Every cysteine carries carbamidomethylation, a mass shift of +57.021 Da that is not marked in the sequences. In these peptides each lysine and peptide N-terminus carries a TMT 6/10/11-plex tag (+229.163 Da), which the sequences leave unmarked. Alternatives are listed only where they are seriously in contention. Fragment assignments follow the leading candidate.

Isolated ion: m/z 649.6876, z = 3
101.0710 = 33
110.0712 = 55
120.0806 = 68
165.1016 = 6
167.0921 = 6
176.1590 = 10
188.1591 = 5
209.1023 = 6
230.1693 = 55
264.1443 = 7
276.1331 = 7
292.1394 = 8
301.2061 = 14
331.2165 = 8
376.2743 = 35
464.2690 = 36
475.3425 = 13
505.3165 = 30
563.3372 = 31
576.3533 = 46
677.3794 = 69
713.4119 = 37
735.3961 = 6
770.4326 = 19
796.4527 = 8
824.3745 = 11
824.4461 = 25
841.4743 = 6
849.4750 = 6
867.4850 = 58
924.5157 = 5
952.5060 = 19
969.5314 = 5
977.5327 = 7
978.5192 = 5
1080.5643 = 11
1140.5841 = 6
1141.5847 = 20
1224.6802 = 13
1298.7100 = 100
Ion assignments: 376.2743 (y1) | 505.3165 (y2) | 576.3533 (y3) | 713.4119 (y4) | 770.4326 (y5) | 867.4850 (y6) | 301.2061 (b1) | 464.2690 (b2) | 563.3372 (b3) | 677.3794 (b4) | 824.4461 (b5) | 952.5060 (b6) | 1080.5643 (b7) | 849.4750 (y6-H2O) | 977.5327 (y7-H2O) | 978.5192 (y7-NH3) | 796.4527 (a5) | 924.5157 (a6) | 209.1023 (internal HA) | 276.1331 (internal FQ) | 292.1394 (internal PGH) | 101.0710 (imm. Q) | 110.0712 (imm. H) | 120.0806 (imm. F) | 230.1693 (whole tag)
Interpretation: AYVNFQQPGHAEK
How sure: very high
Calculated monoisotopic mass: 1946.0416 Da
Error: -0.3 ppm
Share of listed intensity explained: 76%
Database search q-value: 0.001
Neutral mass: 1946.041 Da
Termini: one end was not made by the enzyme
Order not shown by the fragments: none

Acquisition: Sample: Nematostella vectensis. Recorded for this sample: material: decellularized mesoglea (extracellular matrix). Protease: trypsin. Acquisition was done on Q Exactive.